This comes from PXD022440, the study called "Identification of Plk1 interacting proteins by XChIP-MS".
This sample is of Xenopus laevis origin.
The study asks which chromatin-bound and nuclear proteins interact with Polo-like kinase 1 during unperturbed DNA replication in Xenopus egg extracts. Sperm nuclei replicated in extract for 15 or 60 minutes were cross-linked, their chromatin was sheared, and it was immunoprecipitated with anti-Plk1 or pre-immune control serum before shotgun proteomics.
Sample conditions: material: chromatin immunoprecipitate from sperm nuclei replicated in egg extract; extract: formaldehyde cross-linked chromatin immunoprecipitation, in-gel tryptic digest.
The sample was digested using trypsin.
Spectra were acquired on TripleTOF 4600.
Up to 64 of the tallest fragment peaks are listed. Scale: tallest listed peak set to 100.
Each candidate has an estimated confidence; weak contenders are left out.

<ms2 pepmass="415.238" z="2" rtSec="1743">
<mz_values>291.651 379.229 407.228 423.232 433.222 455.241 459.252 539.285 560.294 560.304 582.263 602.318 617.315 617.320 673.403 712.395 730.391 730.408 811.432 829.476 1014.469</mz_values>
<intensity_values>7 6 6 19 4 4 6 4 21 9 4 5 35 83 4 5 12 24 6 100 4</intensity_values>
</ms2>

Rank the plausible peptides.
VLGHTFR
Confidence: 0.99

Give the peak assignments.
423.232 y3
560.294 y4
617.315 y5
712.395 y6-H2O
730.391 y6